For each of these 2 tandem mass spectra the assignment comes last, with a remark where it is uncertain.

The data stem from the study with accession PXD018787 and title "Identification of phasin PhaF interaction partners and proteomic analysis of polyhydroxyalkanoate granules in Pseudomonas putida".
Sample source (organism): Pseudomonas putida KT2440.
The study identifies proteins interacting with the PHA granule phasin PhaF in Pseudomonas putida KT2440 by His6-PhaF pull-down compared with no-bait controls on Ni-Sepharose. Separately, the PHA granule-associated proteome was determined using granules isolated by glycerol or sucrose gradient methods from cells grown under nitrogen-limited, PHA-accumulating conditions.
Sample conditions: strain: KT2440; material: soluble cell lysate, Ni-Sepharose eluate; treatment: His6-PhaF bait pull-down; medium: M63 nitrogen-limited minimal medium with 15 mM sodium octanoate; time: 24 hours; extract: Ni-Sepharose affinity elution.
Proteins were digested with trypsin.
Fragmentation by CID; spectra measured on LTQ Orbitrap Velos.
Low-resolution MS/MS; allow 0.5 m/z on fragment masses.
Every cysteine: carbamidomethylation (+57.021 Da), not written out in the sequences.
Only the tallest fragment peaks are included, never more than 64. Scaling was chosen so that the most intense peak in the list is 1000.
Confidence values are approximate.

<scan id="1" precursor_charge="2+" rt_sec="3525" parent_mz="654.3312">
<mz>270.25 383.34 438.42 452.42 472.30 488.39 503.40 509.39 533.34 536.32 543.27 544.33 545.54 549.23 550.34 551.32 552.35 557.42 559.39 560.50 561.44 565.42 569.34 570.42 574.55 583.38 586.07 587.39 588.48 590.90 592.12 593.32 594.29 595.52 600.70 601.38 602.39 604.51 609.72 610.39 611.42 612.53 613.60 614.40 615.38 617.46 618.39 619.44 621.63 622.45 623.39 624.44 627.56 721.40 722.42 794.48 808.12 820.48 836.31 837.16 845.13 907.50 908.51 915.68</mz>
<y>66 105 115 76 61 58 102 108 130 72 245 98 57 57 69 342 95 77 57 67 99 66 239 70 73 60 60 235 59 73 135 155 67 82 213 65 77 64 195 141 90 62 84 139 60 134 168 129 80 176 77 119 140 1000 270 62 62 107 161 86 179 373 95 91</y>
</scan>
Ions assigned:
ion	m/z
y7+	536.32
y8+ +G	593.32
y10+ +AG	721.40
y11+ +V	820.48
y12+ +S	907.50
b5+	488.39
b6+ +V	587.39
b3-H2O+	270.25
b4-H2O+	383.34
b6-H2O+	569.34
a6+	559.39
b6+ iso1	588.48
y8+ iso1	594.29
y10+ iso1	722.42
y12+ iso1	908.51
Proposed peptide: SISISVAGGGGGFGAA, probability 75%; another sequence or form, probability 25%
Measured neutral mass: 1306.648 Da

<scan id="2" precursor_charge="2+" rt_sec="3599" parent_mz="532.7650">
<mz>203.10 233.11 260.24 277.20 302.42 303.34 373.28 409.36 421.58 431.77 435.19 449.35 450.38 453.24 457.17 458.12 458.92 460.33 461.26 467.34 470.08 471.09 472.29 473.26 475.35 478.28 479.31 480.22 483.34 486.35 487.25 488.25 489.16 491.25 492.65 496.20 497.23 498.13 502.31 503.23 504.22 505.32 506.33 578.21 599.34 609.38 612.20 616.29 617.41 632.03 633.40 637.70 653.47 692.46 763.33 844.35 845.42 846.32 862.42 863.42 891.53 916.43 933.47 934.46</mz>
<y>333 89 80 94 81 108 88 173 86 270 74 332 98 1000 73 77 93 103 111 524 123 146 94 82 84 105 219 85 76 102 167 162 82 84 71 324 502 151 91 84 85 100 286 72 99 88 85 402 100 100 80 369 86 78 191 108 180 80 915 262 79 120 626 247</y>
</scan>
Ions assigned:
ion	m/z
y2+ +AL	203.10
y4+ +FV	449.35
y5+ +E	578.21
y6+ +N	692.46
b4+	373.28
b5+ +N	487.25
b6+ +E	616.29
b7+ +F	763.33
b8+ +V	862.42
b9+ +A	933.47
b6-NH3+	599.34
b8-H2O+	844.35
b8-NH3+	845.42
b9-NH3+	916.43
y4+ iso1	450.38
b6+ iso1	617.41
b8-NH3+ iso1	846.32
b8+ iso1	863.42
b9+ iso1	934.46
Proposed peptide: ATAENEFVAL, probability 99%
Monoisotopic mass: 1063.5186 Da
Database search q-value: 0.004
Measured neutral mass: 1063.515 Da
Cleavage: one end was not made by the enzyme
Order not fixed by the main ion series: A1-E4